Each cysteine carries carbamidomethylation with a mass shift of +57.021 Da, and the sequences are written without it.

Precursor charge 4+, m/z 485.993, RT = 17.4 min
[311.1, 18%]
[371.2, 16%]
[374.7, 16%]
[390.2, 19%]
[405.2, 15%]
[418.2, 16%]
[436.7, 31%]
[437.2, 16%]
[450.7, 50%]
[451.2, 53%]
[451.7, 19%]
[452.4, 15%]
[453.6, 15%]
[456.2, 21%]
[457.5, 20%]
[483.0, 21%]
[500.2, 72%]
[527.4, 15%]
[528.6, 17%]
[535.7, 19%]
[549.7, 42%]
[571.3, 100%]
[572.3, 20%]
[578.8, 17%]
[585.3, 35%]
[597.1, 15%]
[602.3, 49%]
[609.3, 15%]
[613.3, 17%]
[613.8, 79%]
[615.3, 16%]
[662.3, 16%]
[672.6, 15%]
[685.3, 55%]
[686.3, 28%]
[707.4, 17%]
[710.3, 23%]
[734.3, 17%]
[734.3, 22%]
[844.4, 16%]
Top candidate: ERPYGHCVVAGIEQTPK 0.90
Calculated mass: 1939.9574 Da; Matched intensity: 29%; Backbone bonds with an ion: 5 of 16; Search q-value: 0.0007; Order taken from the database: E1-C7, A10-G11, E13-K17
Peak labels:
451.2 b7^2
456.2 y4-NH3
500.2 b8^2
549.7 b9^2
602.3 y5
613.8 b11^2

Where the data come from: The specimen is from Euglena gracilis. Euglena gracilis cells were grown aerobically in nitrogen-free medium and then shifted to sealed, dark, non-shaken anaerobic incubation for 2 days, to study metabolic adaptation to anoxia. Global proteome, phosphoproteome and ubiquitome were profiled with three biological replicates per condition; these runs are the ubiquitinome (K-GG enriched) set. Experimental condition: strain: NIES-48; material: cells; treatment: anaerobic (sealed, dark, no shaking, 2 days); medium: nitrogen-free modified Cramer-Myers medium pH 3.5; extract: K-epsilon-GG ubiquitin remnant peptide enrichment; method: timsTOF HT, 60 min gradient, DDA. The peptides come from proteins digested with trypsin. Low-resolution MS/MS; allow 0.5 m/z on fragment masses.